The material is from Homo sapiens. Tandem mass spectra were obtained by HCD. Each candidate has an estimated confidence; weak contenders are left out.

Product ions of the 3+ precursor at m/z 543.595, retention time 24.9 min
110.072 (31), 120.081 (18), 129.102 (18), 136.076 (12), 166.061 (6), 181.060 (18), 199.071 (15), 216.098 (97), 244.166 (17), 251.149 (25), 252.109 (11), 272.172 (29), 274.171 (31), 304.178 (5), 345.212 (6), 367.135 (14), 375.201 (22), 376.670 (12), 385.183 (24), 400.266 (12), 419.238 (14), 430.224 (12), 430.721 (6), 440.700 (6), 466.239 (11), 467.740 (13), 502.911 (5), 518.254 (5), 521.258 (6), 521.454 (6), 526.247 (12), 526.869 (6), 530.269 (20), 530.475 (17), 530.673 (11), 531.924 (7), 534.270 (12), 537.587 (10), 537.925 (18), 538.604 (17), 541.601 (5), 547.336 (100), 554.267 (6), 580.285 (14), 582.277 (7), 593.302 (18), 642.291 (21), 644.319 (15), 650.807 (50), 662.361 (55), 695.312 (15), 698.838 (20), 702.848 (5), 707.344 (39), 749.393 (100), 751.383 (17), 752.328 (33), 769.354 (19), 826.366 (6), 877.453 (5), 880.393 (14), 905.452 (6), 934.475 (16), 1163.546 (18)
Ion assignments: 244.17 (y2 +PK) | 400.27 (y3 +R) | 547.34 (y4 +F) | 274.17 (y4++) | 662.36 (y5 +D) | 749.39 (y6 +S) | 375.20 (y6++) | 877.45 (y7 +Q) | 934.48 (y8 +G) | 467.74 (y8++) | 1163.55 (y10 +NN(+0.98)) | 582.28 (y10++) | 650.81 (y11++ +H) | 707.34 (y12++ +I) | 216.10 (b2 +SQ) | 466.24 (b4 +IH) | 580.29 (b5 +N) | 695.31 (b6 +N(+0.98)) | 752.33 (b7 +G) | 376.67 (b7++) | 880.39 (b8 +Q) | 440.70 (b8++) | 129.10 (y1-H2O) | 430.22 (y7-H2O++) | 430.72 (y7-NH3++) | 642.29 (y11-NH3++) | 698.84 (y12-NH3++) | 199.07 (b2-NH3) | 537.93 (precursor-NH3+++) | 251.15 (internal-IH) | 252.11 (internal-HN) | 304.18 (internal-FR) | 367.14 (internal-HNN(+0.98)) | 110.07 (immonium H) | 120.08 (immonium F)
Sequence: SQIHNN(+0.98)GQSDFRPK
Match confidence: 0.95
Close rivals: none found
Protein's organism: Homo sapiens